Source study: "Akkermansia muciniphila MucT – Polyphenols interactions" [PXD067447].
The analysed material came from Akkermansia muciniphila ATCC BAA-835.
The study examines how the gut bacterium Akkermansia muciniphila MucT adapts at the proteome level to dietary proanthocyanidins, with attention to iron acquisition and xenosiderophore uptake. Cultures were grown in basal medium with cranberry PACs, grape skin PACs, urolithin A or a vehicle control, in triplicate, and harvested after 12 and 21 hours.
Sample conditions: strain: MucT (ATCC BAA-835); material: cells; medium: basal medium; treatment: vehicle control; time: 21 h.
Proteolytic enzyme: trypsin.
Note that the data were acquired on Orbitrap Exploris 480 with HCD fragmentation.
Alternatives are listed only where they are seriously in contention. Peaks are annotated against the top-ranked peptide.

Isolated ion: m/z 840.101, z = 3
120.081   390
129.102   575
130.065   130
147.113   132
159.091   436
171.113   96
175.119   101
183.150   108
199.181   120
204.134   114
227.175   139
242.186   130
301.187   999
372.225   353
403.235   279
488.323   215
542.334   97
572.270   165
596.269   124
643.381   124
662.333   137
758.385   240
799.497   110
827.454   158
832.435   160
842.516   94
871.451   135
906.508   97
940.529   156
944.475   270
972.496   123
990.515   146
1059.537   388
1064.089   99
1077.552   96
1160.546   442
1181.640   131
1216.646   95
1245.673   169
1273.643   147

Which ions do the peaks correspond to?
120.08,immonium F
129.10,y1-H2O
147.11,y1
159.09,immonium W
171.11,internal GL
204.13,y2
242.19,b2
301.19,y3
372.23,y4
488.32,b4
542.33,y6
572.27,y12-NH3^2
643.38,y7
799.50,b7
944.48,y10
1160.55,y12
1245.67,b10
1273.64,y13

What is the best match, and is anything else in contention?
LKFVPITMEWLTDGEDTGLAPGK
P(correct): 99%

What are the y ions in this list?
y1, y2, y3, y4, y6, y7, y10, y12 and y13.

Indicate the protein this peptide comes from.
exo-alpha-sialidase (Amuc_0625, B2UPI5), residues 391 to 413.

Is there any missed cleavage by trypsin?
1, namely after K2.